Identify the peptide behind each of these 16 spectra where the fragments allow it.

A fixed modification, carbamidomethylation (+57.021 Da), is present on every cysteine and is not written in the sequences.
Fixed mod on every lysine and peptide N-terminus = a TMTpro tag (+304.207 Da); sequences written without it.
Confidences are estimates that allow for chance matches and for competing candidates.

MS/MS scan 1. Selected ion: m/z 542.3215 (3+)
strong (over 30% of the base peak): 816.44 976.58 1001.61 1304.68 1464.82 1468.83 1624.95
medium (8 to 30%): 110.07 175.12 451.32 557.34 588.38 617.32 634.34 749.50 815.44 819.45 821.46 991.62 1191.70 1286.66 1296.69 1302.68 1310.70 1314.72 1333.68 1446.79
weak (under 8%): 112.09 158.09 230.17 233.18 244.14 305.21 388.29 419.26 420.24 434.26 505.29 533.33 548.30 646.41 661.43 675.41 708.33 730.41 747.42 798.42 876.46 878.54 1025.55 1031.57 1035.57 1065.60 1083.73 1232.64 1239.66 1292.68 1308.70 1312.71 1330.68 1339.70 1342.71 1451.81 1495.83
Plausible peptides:
* EAELEAAKR (confidence 85%)
Fragment annotation: 112.09 (immonium R-NH3) | 158.09 (y1-NH3) | 175.12 (y1) | 305.21 (whole tag) | 434.26 (b1) | 505.29 (b2) | 634.34 (b3) | 661.43 (y3-NH3) | 747.42 (b4) | 749.50 (y4) | 876.46 (b5) | 878.54 (y5) | 991.62 (y6) | 1191.70 (y8) | 1624.95 (p)

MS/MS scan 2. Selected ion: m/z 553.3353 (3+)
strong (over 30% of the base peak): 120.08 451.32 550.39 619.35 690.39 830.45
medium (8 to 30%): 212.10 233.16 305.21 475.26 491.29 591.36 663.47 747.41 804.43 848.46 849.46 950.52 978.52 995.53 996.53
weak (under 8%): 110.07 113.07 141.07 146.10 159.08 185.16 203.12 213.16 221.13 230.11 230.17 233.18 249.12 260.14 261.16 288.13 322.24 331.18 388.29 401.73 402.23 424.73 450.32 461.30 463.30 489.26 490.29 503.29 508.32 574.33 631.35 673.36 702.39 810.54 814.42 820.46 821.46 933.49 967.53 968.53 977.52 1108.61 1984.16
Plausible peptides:
* WQAGTFLVK (confidence 99%)
Fragment annotation: 120.08 (immonium F) | 141.07 (int(GT-H2O)) | 159.08 (int(GT)) | 185.16 (int(LV-CO)) | 212.10 (int(AGT-H2O)) | 213.16 (int(LV)) | 221.13 (int(TF-CO)) | 230.11 (int(AGT)) | 233.16 (int(FL-CO)) | 249.12 (int(TF)) | 261.16 (int(FL)) | 305.21 (whole tag) | 451.32 (y1) | 463.30 (a1) | 491.29 (b1) | 550.39 (y2) | 591.36 (a2) | 619.35 (b2) | 663.47 (y3) | 673.36 (b3-NH3) | 690.39 (b3) | 747.41 (b4) | 810.54 (y4) | 820.46 (a5) | 830.45 (b5-H2O) | 848.46 (b5) | 967.53 (a6) | 977.52 (b6-H2O) | 995.53 (b6) | 1108.61 (b7)

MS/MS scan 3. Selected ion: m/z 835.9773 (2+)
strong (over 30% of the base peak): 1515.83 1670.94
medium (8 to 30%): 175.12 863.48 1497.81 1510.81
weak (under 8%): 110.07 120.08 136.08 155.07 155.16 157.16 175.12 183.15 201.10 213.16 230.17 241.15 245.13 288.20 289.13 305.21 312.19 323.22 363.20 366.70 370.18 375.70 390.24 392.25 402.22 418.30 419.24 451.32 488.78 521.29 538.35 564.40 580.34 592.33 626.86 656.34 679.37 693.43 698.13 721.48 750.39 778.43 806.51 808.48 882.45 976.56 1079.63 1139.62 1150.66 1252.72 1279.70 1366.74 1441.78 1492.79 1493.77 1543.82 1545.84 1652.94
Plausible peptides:
* SEASALLYLLMR (confidence 99%)
Fragment annotation: 136.08 (immonium Y) | 175.12 (y1) | 289.13 (y2-NH3) | 305.21 (whole tag) | 392.25 (b1) | 402.22 (y3-NH3) | 419.24 (y3) | 521.29 (b2) | 592.33 (b3) | 750.39 (b5) | 808.48 (y6) | 863.48 (b6) | 976.56 (b7) | 1079.63 (y9) | 1139.62 (b8) | 1150.66 (y10) | 1252.72 (b9) | 1279.70 (y11) | 1670.94 (p)

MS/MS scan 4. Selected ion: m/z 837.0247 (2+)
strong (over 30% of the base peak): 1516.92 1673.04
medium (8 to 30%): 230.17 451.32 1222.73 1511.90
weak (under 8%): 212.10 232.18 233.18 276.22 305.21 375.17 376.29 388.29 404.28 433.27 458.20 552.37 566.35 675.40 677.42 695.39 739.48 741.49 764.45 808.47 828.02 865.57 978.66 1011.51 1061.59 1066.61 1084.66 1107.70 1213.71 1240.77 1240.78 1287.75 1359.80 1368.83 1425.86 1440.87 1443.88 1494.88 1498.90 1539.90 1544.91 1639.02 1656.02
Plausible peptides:
* AGKLDEK (confidence 35%)
* AGKIDEK (confidence 35%)
* AGKLEDK (confidence 10%)
Fragment annotation for the leading candidate: 305.21 (whole tag) | 433.27 (b2) | 451.32 (y1) | 695.39 (y3) | 808.47 (y4) | 828.02 (p-H2O^2) | 865.57 (b3) | 978.66 (b4) | 1222.73 (b6) | 1240.77 (y5) | 1673.04 (p)

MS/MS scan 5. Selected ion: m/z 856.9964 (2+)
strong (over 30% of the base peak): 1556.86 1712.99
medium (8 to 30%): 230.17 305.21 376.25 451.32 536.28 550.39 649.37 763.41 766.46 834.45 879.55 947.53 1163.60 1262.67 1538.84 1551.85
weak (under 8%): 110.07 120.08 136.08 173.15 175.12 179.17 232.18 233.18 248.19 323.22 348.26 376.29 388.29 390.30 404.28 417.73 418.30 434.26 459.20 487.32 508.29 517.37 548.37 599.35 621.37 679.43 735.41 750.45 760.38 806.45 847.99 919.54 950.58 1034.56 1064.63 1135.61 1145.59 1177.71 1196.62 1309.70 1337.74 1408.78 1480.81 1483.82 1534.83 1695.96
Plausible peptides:
* ACLNALSEVK (confidence 99%)
Fragment annotation: 305.21 (whole tag) | 348.26 (a1) | 376.25 (b1) | 451.32 (y1) | 459.20 (int(CLNA)) | 508.29 (a2) | 536.28 (b2) | 550.39 (y2) | 621.37 (a3) | 649.37 (b3) | 679.43 (y3) | 735.41 (a4) | 763.41 (b4) | 766.46 (y4) | 806.45 (a5) | 834.45 (b5) | 847.99 (p-H2O^2) | 879.55 (y5) | 919.54 (a6) | 947.53 (b6) | 950.58 (y6) | 1034.56 (b7) | 1064.63 (y7) | 1135.61 (a8) | 1145.59 (b8-H2O) | 1163.60 (b8) | 1177.71 (y8) | 1262.67 (b9) | 1337.74 (y9) | 1712.99 (p)

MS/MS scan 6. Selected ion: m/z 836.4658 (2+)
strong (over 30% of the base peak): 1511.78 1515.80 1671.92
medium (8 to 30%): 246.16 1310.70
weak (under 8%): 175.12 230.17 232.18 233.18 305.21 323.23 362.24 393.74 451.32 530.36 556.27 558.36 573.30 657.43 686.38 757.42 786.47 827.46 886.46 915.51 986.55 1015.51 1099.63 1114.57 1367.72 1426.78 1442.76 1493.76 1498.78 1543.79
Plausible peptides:
* GPVVEEALPTEAR (confidence 99%)
Fragment annotation: 175.12 (y1) | 246.16 (y2) | 305.21 (whole tag) | 362.24 (b1) | 530.36 (a3) | 556.27 (y5-NH3) | 558.36 (b3) | 573.30 (y5) | 657.43 (b4) | 686.38 (y6) | 757.42 (y7) | 786.47 (b5) | 827.46 (p-H2O^2) | 886.46 (y8) | 915.51 (b6) | 986.55 (b7) | 1015.51 (y9) | 1099.63 (b8) | 1114.57 (y10) | 1310.70 (y12) | 1426.78 (b11) | 1671.92 (p)

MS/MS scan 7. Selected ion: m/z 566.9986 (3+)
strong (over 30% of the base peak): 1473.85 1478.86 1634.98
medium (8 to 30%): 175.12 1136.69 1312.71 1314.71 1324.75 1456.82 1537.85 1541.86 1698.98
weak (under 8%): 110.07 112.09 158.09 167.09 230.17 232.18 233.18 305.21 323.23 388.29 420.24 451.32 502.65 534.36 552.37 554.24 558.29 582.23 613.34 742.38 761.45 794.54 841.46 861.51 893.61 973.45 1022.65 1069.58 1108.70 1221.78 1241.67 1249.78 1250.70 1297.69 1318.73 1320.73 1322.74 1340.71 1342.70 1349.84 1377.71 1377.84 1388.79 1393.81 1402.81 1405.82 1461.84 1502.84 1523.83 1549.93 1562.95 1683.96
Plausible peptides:
* GKVENIQM(ox)R (confidence 90%)
Fragment annotation: 112.09 (immonium R-NH3) | 158.09 (y1-NH3) | 175.12 (y1) | 305.21 (whole tag) | 613.34 (y5-CH4SO) | 742.38 (y6-CH4SO) | 794.54 (b2) | 841.46 (y7-CH4SO) | 893.61 (b3) | 1022.65 (b4) | 1108.70 (a5) | 1136.69 (b5) | 1221.78 (a6) | 1249.78 (b6) | 1320.73 (y8-NH3) | 1349.84 (a7) | 1377.84 (b7) | 1698.98 (p)

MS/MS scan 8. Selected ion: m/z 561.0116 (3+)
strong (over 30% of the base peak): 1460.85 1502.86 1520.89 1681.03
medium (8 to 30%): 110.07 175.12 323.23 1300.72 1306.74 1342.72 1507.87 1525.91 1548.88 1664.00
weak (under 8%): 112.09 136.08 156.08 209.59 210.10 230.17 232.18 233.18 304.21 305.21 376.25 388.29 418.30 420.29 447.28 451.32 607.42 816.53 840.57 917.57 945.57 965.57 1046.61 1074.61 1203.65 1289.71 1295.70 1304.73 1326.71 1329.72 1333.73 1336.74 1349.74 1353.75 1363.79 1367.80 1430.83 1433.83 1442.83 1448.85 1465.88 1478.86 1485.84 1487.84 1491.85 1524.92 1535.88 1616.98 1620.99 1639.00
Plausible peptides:
* LRLEEEKR (confidence 90%)
Fragment annotation: 112.09 (immonium R-NH3) | 175.12 (y1) | 304.21 (y2^2) | 305.21 (whole tag) | 418.30 (b1) | 607.42 (y2) | 816.53 (b4) | 917.57 (a5) | 945.57 (b5) | 1046.61 (a6) | 1074.61 (b6) | 1681.03 (p)

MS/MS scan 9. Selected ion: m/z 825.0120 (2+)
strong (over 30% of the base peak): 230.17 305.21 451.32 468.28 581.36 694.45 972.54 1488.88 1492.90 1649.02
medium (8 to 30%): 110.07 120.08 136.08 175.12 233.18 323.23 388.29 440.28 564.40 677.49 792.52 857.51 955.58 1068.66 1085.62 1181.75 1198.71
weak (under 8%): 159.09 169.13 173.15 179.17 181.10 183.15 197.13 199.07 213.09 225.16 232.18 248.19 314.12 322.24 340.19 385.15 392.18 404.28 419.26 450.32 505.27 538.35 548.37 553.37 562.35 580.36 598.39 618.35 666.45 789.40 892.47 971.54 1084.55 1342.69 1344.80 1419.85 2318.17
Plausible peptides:
* YLIYDIIK (confidence 99%)
Fragment annotation: 136.08 (immonium Y) | 305.21 (whole tag) | 392.18 (int(IYD)) | 440.28 (a1) | 451.32 (y1) | 468.28 (b1) | 505.27 (int(LIYD)) | 553.37 (a2) | 564.40 (y2) | 581.36 (b2) | 666.45 (a3) | 677.49 (y3) | 694.45 (b3) | 792.52 (y4) | 857.51 (b4) | 955.58 (y5) | 972.54 (b5) | 1068.66 (y6) | 1085.62 (b6) | 1181.75 (y7) | 1198.71 (b7) | 1649.02 (p)

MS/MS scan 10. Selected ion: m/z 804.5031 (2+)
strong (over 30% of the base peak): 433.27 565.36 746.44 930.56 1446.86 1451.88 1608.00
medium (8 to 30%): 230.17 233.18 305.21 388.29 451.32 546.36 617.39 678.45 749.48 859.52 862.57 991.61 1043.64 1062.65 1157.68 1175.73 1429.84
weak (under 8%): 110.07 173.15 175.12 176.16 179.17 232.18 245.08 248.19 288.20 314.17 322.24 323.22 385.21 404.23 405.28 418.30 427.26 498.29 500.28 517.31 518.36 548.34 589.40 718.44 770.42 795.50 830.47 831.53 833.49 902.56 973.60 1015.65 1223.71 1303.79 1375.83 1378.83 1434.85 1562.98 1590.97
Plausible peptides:
* QLAELAINK (confidence 99%)
Fragment annotation: 305.21 (whole tag) | 314.17 (int(LAE)) | 385.21 (int(AELA)) | 405.28 (a1) | 427.26 (int(LAEL)) | 433.27 (b1) | 451.32 (y1) | 518.36 (a2) | 546.36 (b2) | 548.34 (y2-NH3) | 565.36 (y2) | 589.40 (a3) | 617.39 (b3) | 678.45 (y3) | 718.44 (a4) | 746.44 (b4) | 749.48 (y4) | 795.50 (p-H2O^2) | 831.53 (a5) | 859.52 (b5) | 862.57 (y5) | 902.56 (a6) | 930.56 (b6) | 973.60 (y6-H2O) | 991.61 (y6) | 1015.65 (a7) | 1043.64 (b7) | 1062.65 (y7) | 1157.68 (b8) | 1175.73 (y8) | 1608.00 (p)

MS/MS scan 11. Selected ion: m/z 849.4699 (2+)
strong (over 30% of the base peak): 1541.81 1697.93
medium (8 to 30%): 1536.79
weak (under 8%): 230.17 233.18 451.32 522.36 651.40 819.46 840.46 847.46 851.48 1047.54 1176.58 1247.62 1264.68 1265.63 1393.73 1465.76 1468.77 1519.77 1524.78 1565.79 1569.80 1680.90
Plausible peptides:
* ERQEAEEAK (confidence 90%)
Fragment annotation: 451.32 (y1) | 522.36 (y2) | 651.40 (y3) | 819.46 (a4) | 840.46 (p-H2O^2) | 847.46 (b4) | 851.48 (y5) | 1047.54 (b6) | 1176.58 (b7) | 1247.62 (b8) | 1264.68 (y8) | 1697.93 (p)

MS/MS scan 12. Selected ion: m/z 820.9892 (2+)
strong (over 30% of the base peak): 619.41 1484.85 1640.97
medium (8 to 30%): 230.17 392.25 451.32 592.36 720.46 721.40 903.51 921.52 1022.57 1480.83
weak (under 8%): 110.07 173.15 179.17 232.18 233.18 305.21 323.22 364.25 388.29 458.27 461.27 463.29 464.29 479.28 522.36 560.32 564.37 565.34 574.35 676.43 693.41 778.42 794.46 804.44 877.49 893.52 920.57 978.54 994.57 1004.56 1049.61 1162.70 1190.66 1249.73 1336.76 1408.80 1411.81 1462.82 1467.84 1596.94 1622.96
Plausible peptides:
* SSLETVTPAK (confidence 99%)
Fragment annotation: 305.21 (whole tag) | 364.25 (a1) | 392.25 (b1) | 451.32 (y1) | 461.27 (b2-H2O) | 479.28 (b2) | 522.36 (y2) | 564.37 (a3) | 574.35 (b3-H2O) | 592.36 (b3) | 619.41 (y3) | 693.41 (a4) | 720.46 (y4) | 721.40 (b4) | 804.44 (b5-H2O) | 893.52 (a6) | 903.51 (b6-H2O) | 920.57 (y6) | 921.52 (b6) | 994.57 (a7) | 1004.56 (b7-H2O) | 1022.57 (b7) | 1049.61 (y7) | 1162.70 (y8) | 1190.66 (b9) | 1249.73 (y9) | 1640.97 (p)

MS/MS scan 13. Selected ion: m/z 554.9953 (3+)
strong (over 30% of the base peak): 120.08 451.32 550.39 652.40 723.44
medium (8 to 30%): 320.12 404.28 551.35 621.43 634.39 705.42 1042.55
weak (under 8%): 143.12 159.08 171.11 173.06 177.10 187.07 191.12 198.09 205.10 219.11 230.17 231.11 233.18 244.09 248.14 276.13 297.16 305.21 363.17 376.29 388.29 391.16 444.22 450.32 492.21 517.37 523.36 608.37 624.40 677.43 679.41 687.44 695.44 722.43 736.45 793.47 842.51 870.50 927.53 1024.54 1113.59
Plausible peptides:
* VFTAFGDAVK (confidence 99%)
Fragment annotation: 120.08 (immonium F) | 143.12 (int(AV-CO)) | 159.08 (int(DA-CO)) | 171.11 (int(AV)) | 173.06 (int(GD)) | 177.10 (int(FG-CO)) | 187.07 (int(DA)) | 191.12 (int(AF-CO)) | 205.10 (int(FG)) | 219.11 (int(AF)) | 244.09 (int(GDA)) | 276.13 (int(AFG)) | 305.21 (whole tag) | 320.12 (int(FGD)) | 376.29 (a1) | 391.16 (int(AFGD)) | 404.28 (b1) | 451.32 (y1) | 523.36 (a2) | 550.39 (y2) | 551.35 (b2) | 621.43 (y3) | 624.40 (a3) | 634.39 (b3-H2O) | 652.40 (b3) | 695.44 (a4) | 705.42 (b4-H2O) | 723.44 (b4) | 736.45 (y4) | 793.47 (y5) | 842.51 (a5) | 870.50 (b5) | 927.53 (b6) | 1024.54 (b7-H2O) | 1042.55 (b7) | 1113.59 (b8)

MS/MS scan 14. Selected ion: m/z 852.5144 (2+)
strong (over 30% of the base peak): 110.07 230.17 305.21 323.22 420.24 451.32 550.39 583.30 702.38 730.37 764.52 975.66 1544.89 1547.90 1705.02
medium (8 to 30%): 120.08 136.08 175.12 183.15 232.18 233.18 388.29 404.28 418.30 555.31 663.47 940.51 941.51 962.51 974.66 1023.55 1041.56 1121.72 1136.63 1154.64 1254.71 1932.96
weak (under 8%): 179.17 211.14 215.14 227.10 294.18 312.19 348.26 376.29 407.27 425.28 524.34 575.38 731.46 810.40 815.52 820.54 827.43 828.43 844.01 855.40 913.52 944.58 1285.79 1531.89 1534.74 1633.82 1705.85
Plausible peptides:
* DYFPITLVK (confidence 99%)
Fragment annotation: 120.08 (immonium F) | 136.08 (immonium Y) | 183.15 (int(PI-CO)) | 211.14 (int(PI)) | 215.14 (int(IT)) | 294.18 (int(PIT-H2O)) | 305.21 (whole tag) | 312.19 (int(PIT)) | 420.24 (b1) | 425.28 (int(PITL)) | 451.32 (y1) | 524.34 (int(PITLV)) | 550.39 (y2) | 555.31 (a2) | 583.30 (b2) | 663.47 (y3) | 702.38 (a3) | 730.37 (b3) | 764.52 (y4) | 827.43 (b4) | 828.43 (b4 M+1) | 940.51 (b5) | 941.51 (b5 M+1) | 974.66 (y6) | 1023.55 (b6-H2O) | 1041.56 (b6) | 1121.72 (y7) | 1136.63 (b7-H2O) | 1154.64 (b7)

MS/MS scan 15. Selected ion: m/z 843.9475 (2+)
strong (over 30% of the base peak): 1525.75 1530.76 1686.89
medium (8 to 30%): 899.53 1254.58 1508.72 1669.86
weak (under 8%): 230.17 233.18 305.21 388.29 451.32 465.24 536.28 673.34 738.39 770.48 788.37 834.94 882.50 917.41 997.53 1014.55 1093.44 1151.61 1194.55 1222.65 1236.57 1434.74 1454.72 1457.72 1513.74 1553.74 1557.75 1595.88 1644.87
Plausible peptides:
* CAHDEYRK (confidence 90%)
Fragment annotation: 305.21 (whole tag) | 451.32 (y1) | 465.24 (b1) | 536.28 (b2) | 673.34 (b3) | 770.48 (y3) | 788.37 (b4) | 834.94 (p-H2O^2) | 882.50 (y4-NH3) | 899.53 (y4) | 917.41 (b5) | 997.53 (y5-NH3) | 1014.55 (y5) | 1151.61 (y6) | 1222.65 (y7) | 1236.57 (b7) | 1686.89 (p)

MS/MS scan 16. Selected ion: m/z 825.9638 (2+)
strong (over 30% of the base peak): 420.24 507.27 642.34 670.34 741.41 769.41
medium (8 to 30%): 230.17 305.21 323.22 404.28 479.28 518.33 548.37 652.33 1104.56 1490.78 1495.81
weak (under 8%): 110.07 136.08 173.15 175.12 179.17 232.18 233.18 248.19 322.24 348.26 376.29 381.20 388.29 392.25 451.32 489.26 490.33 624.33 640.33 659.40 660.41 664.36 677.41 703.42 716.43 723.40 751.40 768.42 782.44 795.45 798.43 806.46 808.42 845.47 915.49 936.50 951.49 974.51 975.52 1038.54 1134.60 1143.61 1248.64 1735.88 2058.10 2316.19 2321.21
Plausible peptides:
* VNPTEEEPK (confidence 90%)
Fragment annotation: 305.21 (whole tag) | 376.29 (a1) | 404.28 (b1) | 451.32 (y1) | 490.33 (a2) | 518.33 (b2) | 548.37 (y2) | 624.33 (y8^2) | 659.40 (y3-H2O) | 677.41 (y3) | 716.43 (b4) | 806.46 (y4) | 845.47 (b5) | 974.51 (b6)

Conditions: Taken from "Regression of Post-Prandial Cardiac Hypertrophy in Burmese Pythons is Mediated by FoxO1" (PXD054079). This sample is of Python bivittatus origin. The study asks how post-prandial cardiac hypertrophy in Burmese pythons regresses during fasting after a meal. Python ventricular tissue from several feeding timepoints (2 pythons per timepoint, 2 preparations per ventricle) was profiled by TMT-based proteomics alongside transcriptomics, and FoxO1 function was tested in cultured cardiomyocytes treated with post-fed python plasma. Digestion was done with trypsin. Which instrument? Q Exactive HF-X. The software merged each recognised isotope cluster into one peak at charge 1.